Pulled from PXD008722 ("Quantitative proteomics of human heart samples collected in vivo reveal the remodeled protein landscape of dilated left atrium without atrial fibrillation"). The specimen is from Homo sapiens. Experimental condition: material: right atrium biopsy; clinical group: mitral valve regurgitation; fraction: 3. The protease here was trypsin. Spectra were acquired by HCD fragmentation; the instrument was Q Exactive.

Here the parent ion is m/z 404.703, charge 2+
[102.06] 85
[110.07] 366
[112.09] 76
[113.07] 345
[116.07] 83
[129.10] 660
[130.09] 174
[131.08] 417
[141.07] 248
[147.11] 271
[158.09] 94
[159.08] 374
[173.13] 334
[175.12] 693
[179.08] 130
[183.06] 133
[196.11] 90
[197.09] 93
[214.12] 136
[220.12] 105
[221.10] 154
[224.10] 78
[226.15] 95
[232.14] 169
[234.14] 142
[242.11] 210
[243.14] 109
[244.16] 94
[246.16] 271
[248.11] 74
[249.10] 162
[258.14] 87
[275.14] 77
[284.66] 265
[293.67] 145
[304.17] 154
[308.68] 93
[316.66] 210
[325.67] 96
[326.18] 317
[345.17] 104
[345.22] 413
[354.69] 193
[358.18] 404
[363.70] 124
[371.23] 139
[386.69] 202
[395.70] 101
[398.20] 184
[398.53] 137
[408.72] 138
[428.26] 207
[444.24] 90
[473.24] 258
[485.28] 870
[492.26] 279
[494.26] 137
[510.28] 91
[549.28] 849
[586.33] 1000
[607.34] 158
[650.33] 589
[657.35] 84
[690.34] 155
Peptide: GTTGM(ox)VAR
Est. probability: 99%
Runners-up: none close
Chemical formula: C31H57N11O12S | Monoisotopic mass: 807.3909 Da | Matched intensity: 49% | Backbone bonds with an ion: 6 of 7 | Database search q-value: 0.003 | Observed mass: 807.391 Da
Fragment annotation: 112.09 immonium R-NH3; 131.08 a2; 141.07 b2-H2O; 158.09 y1-NH3; 159.08 b2; 175.12 y1; 242.11 b3-H2O; 243.14 y5-CH4SO(2+); 246.16 y2; 275.14 y5(2+); 293.67 y6-CH4SO(2+); 316.66 y6-H2O(2+); 325.67 y6(2+); 345.22 y3; 395.70 precursor-H2O(2+); 428.26 y4-CH4SO; 485.28 y5-CH4SO; 492.26 y4; 549.28 y5; 586.33 y6-CH4SO; 650.33 y6